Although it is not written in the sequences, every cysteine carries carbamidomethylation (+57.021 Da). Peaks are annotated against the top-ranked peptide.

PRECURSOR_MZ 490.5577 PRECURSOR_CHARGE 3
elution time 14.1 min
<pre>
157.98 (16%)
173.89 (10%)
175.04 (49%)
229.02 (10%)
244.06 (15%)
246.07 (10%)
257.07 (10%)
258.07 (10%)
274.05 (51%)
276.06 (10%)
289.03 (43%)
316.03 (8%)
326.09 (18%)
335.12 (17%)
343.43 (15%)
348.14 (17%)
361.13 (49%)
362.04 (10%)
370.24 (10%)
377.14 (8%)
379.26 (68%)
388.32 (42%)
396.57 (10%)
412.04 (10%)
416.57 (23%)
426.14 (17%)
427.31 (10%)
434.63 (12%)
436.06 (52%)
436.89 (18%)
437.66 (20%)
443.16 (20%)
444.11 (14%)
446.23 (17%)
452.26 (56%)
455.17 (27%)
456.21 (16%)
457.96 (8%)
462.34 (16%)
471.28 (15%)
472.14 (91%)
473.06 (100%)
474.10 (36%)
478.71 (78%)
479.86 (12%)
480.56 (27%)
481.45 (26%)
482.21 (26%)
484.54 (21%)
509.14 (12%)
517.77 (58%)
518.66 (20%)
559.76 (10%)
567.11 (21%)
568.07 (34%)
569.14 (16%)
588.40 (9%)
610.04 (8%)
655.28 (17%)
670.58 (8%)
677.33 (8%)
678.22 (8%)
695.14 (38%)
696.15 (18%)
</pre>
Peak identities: 175.04 y1, 335.12 y2, 436.06 y3, 567.11 y4, 695.14 y6, 388.32 b8(2+), 416.57 b9(2+), 452.26 b10(2+), 517.77 b11(2+), 568.07 b12(2+), 677.33 y6-18, 157.98 b3(2+) or y1-17, 436.89 y3 iso1, 696.15 y6 iso1
Potential peptides:
* RASSQSSAGAMTCR: 0.99
PTMs: only the fixed ones
Chemical formula: C54H96N22O22S2
Calculated mass: 1468.6511 Da
Matched intensity: 29%
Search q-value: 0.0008
Stretches of unproven order: R1-A8

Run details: Protease used: trypsin. The technique used to fragment the peptides was CID. Fragment tolerance: 0.5 m/z.